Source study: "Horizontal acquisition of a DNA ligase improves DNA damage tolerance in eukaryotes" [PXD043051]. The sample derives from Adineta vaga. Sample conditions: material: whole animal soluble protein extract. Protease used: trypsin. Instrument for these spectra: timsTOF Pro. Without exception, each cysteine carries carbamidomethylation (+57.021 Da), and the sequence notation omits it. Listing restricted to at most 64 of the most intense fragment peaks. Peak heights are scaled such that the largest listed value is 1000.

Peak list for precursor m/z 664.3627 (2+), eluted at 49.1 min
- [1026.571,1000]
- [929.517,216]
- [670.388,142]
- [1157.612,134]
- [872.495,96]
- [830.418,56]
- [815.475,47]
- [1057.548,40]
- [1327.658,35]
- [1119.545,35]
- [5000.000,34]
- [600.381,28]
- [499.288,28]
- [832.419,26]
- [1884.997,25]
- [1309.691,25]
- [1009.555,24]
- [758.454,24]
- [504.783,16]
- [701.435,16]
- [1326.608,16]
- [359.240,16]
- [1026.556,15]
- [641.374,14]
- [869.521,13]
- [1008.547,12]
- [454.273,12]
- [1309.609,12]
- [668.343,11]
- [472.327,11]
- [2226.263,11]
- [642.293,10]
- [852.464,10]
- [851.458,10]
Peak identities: 359.240 y3 +LAR | 472.327 y4 +L | 600.381 y5 +Q | 701.435 y6 +T | 758.454 y7 +G | 815.475 y8 +G | 872.495 y9 +G | 929.517 y10 +G | 1026.571 y11 +P | 1157.612 y12 +M | 1009.555 y11-NH3 | 504.783 y11-H2O++
Assignment: GIMPGGGGTQLLAR
Certainty: 99%
PTMs: none | Theoretical neutral mass: 1326.7078 Da | Bond coverage: 10 of 13 | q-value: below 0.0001 | Order not shown by the fragments: G1-I2, L12-R14